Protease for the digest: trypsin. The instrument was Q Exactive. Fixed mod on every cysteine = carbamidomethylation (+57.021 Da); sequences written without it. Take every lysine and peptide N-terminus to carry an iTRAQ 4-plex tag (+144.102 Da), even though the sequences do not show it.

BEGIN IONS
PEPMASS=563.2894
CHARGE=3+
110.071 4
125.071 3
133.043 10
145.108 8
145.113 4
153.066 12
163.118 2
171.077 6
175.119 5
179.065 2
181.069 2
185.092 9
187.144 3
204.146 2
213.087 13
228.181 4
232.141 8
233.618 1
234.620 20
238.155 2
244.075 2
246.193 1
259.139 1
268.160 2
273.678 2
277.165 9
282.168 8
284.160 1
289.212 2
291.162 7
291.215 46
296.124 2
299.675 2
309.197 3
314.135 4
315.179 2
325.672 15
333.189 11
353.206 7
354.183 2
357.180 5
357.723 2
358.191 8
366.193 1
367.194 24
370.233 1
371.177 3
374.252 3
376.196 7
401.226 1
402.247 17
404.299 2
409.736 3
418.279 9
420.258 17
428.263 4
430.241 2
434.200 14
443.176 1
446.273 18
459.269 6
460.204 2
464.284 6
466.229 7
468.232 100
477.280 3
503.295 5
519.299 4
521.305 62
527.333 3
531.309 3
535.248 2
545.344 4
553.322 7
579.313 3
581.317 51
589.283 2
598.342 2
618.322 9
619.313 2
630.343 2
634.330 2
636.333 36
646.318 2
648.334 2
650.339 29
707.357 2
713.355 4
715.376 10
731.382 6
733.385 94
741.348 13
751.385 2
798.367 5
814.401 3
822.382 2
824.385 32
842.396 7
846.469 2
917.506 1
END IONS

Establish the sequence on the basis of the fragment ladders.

Precursor (3+) at m/z 563.2894: neutral mass 1686.846 Da.

y-ion series, C-terminus onward, starting at 19.018 (water plus a proton):
y1 291.215: +272.197 = K(+144.10)
y2 420.258: +129.043 = E
y3 521.305: +101.047 = T
y4 636.333: +115.028 = D
y5 733.385: +97.052 = P
y6 846.469: +113.084 = L/I
MH+ - last y ion: 841.38 = an unassigned stretch

b ladder (N-terminus first), start = proton (1.007):
b1 282.168: +281.161 = H with the terminal +144.10
b2 353.206: +71.038 = A
b3 468.232: +115.026 = D
b4 581.317: +113.085 = L/I
b5 741.348: +160.031 = C(+57.02)
b6 842.396: +101.048 = T

This spectrum was matched to HADICTLPDTEK, which has a computed mass of 1686.849 Da. Caveat: nothing in these steps tells L from I.

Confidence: 99%
Labelled peaks:
| m/z | ion |
|---|---|
| 291.215 | y1 |
| 420.258 | y2 |
| 521.305 | y3 |
| 636.333 | y4 |
| 733.385 | y5 |
| 367.194 | y5^2 |
| 846.469 | y6 |
| 282.168 | b1 |
| 353.206 | b2 |
| 468.232 | b3 |
| 234.620 | b3^2 |
| 581.317 | b4 |
| 291.162 | b4^2 |
| 741.348 | b5 |
| 371.177 | b5^2 |
| 842.396 | b6 |
| 402.247 | y2-H2O |
| 503.295 | y3-H2O |
| 618.322 | y4-H2O |
| 715.376 | y5-H2O |
| 358.191 | y5-H2O^2 |
| 824.385 | b6-H2O |
| 553.322 | a4 |
| 713.355 | a5 |
| 814.401 | a6 |
| 185.092 | PD-CO internal |
| 213.087 | PD internal |
| 296.124 | PDT-H2O internal |
| 314.135 | PDT internal |
| 443.176 | PDTE internal |
| 110.071 | imm(H) |
| 133.043 | imm(C(cam)) |
| 145.108 | whole tag |